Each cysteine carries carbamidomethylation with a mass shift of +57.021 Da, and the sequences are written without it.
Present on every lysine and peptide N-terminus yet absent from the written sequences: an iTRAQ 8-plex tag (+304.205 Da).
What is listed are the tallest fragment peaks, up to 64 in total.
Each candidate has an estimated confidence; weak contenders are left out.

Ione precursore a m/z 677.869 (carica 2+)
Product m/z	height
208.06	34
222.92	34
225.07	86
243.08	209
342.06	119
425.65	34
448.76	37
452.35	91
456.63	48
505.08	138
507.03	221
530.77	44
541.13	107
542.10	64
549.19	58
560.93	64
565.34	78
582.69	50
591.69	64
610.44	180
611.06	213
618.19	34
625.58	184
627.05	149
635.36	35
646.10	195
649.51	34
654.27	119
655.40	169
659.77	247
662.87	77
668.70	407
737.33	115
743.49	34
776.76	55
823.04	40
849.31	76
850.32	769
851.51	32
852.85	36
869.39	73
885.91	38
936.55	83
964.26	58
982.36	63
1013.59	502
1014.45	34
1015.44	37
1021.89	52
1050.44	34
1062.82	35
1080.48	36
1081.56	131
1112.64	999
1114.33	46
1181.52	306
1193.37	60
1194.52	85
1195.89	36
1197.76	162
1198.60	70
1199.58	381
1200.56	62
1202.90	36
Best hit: FLDGIYVSH
Probability: 99%
Modified residues: only the fixed ones
Matched intensity: 53%
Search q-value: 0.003
Peptide ends: one end was not made by the enzyme
Ions assigned: [(225.07, "y2-H2O"), (243.08, "y2"), (342.06, "y3"), (452.35, "b1 or y8++"), (505.08, "y4"), (565.34, "b2"), (618.19, "y5"), (668.70, "parent-H2O++"), (737.33, "b4"), (850.32, "b5"), (851.51, "b5 13C"), (1013.59, "b6"), (1014.45, "b6 13C"), (1112.64, "b7"), (1181.52, "b8-H2O"), (1199.58, "b8"), (1200.56, "b8 13C")]

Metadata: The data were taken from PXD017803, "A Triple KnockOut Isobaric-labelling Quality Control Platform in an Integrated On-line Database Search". Organism of origin: Saccharomyces cerevisiae. enzyme=trypsin. MS/MS fragmentation: CID. Low-resolution MS/MS; allow 0.5 m/z on fragment masses.